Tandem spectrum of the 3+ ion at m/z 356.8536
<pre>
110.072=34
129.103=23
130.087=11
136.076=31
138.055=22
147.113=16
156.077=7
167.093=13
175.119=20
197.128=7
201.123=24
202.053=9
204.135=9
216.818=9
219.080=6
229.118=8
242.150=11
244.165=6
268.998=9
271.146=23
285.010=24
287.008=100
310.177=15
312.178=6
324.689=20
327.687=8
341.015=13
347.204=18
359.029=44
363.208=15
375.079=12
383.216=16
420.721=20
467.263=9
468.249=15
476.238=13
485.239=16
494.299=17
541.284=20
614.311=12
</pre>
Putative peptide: VEDALH[Carbamidomethyl]ATR (confidence 0.90)
Molecular formula: C44H73N15O16
Precursor mass error: +2.8 ppm
Residues the ladder does not order: A7-T8
Fragment matches: 110.072 = H immonium; 175.119 = y1; 201.123 = a2; 229.118 = b2; 271.146 = y4 2+; 327.687 = y5 2+; 347.204 = y3; 363.208 = y6 2+; 420.721 = y7 2+; 476.238 = y8-H2O 2+; 485.239 = y8 2+; 541.284 = y4

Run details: Proteolytic enzyme: trypsin. Tandem mass spectra were obtained on Q Exactive by means of HCD fragmentation.